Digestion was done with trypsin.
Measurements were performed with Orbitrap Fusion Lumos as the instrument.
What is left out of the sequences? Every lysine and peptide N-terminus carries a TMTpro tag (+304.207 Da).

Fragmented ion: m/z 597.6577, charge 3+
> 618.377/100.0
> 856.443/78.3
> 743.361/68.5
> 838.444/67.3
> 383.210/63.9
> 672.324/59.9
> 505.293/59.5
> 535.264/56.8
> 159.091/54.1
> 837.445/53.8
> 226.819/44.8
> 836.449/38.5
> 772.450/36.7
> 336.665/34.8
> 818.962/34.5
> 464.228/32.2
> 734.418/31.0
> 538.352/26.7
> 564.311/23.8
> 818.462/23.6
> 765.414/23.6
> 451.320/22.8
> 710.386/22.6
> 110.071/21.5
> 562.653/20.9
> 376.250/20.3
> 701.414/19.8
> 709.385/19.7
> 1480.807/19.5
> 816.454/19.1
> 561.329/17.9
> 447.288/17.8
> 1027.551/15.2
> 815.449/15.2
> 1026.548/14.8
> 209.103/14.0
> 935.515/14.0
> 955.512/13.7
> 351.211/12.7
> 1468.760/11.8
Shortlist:
- AELM(ox)AVLAHAGMTR	confident
Chemical formula: C70[13C]7H132N20[15N]2O22S2
Error: +0.5 ppm
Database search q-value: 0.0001
Neutral mass: 1789.951 Da
Interpreted peaks: immonium H (110.071) | AH internal (209.103) | y6++ (336.665) | b1 (376.250) | y4 (464.228) | b2 (505.293) | y5 (535.264) | b3 (618.377) | y6 (672.324) | b4-CH4SO (701.414) | y7 (743.361) | b4 (765.414) | b5-CH4SO (772.450) | b5 (836.449) | y8 (856.443) | b6 (935.515) | y9 (955.512) | y10 (1026.548) | y10 isotope (1027.551)